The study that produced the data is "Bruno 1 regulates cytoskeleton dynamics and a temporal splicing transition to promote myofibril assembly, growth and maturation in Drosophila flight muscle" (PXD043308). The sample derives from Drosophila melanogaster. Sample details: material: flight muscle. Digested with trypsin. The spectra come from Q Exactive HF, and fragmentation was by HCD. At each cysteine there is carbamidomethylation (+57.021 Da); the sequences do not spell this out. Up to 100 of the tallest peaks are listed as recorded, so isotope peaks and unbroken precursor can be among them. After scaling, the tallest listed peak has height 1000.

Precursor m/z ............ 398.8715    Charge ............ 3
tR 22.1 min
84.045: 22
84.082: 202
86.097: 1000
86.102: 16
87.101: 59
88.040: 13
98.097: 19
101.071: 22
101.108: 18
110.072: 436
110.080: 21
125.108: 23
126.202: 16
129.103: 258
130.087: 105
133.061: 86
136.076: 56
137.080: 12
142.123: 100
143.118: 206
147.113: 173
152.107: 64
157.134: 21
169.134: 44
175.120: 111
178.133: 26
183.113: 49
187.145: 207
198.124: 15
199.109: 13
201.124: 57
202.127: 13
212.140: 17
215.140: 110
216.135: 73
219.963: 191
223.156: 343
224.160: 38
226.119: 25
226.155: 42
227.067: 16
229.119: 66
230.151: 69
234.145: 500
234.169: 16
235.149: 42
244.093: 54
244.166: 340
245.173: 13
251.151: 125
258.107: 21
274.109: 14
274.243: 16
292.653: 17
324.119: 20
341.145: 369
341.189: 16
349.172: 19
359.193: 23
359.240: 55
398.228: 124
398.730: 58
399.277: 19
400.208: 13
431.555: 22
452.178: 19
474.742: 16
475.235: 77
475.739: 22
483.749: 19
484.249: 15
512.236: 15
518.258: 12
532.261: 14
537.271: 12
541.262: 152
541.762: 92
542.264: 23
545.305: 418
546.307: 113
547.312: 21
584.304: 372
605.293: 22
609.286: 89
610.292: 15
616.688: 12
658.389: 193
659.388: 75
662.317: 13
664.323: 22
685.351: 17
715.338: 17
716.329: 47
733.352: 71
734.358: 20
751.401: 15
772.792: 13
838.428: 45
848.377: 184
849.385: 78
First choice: IDQSK[+14.0157]PYDSK (prob. 0.90)
Modified residues: methylation on K5 | Theoretical neutral mass: 1193.5928 Da | Precursor mass error: -0.1 ppm | Backbone bonds with an ion: 9 of 9 | Observed mass: 1193.593 Da
Peak identities:
mz,ion
84.045,imm. Q-NH3
84.082,imm. K-NH3
86.097,imm. L/I
87.101,imm. L/I isotope
88.040,imm. D
101.071,imm. Q
101.108,imm. K
129.103,y(1)-H2O
130.087,y(1)-NH3
136.076,imm. Y
137.080,imm. Y isotope
147.113,y(1)
201.124,a(2)
202.127,a(2) isotope
216.135,y(2)-H2O
229.119,b(2)
234.145,y(2)
235.149,y(2) isotope
349.172,y(3)
474.742,y(8)-H2O++
475.235,y(8)-NH3++
475.739,y(8)-NH3++ isotope
483.749,y(8)++
484.249,y(8)++ isotope
512.236,y(4)
518.258,internal K[+14.0157]PYD
532.261,y(9)-H2O++
541.262,y(9)++
541.762,y(9)++ isotope
542.264,y(9)++ 2nd isotope
609.286,y(5)
610.292,y(5) isotope
751.401,y(6)
838.428,y(7)